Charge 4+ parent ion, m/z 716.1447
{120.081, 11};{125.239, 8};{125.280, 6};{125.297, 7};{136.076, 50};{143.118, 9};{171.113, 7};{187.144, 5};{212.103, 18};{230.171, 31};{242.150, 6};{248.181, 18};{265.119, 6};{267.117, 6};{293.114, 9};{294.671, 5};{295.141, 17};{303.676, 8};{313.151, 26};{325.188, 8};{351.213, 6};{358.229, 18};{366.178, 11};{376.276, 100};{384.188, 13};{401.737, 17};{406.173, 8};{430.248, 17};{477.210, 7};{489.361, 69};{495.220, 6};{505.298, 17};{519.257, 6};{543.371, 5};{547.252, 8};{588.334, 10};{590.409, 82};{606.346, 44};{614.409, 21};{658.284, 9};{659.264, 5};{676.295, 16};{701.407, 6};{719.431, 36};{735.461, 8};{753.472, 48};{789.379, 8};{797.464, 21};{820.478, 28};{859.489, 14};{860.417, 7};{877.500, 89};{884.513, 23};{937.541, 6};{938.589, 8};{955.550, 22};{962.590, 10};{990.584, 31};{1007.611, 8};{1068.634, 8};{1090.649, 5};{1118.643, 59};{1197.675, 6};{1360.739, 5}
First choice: (+229.16)-QFTLTGLQPNTAYEIAMYTLK(+229.16) - 99%
Modifications: a TMT 6/10/11-plex tag on the N-terminus and a TMT 6/10/11-plex tag on K21 | Formula: C126[13C]8H211N27[15N]2O37S | Theoretical neutral mass: 2860.5450 Da | Intensity explained: 80% | Backbone bonds with an ion: 17 of 20 | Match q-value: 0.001 | From protein: Fibronectin (fn1b, A0A8C5B5P3) | Location: 1966-1986 | Taxon: Gadus morhua | Observed mass: 2860.550 Da
Peak labels: 376.28 is y1+, 489.36 is y2+, 590.41 is y3+, 753.47 is y4+, 884.51 is y5+, 955.55 is y6+, 1068.63 is y7+, 1197.68 is y8+, 1360.74 is y9+, 358.23 is b1+, 505.30 is b2+, 606.35 is b3+, 719.43 is b4+, 820.48 is b5+, 877.50 is b6+, 990.58 is b7+, 1118.64 is b8+, 735.46 is y4-H2O+, 937.54 is y6-H2O+, 588.33 is b3-H2O+, 859.49 is b6-H2O+, 962.59 is a7+, 1090.65 is a8+, 143.12 is int. GL-CO, 171.11 is int. GL, 212.10 is int. PN, 242.15 is int. LQ, 265.12 is int. YT, 293.11 is int. YE, 295.14 is int. PNT-H2O, 313.15 is int. PNT, 384.19 is int. PNTA, 547.25 is int. PNTAY, 676.30 is int. PNTAYE, 120.08 is imm F, 136.08 is imm Y, 230.17 is intact tag

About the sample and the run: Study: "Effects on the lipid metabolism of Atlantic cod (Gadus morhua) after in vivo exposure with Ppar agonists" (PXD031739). The material is from Gadus morhua. Liver lysed in urea, trypsin digested, TMT 10-plex labelled, high-pH reversed-phase fractionated into 8 fractions, 2-hour nano-LC gradient, Q Exactive HF. Conditions of this sample: material: liver. Digested with trypsin. The experiment used HCD for fragmentation.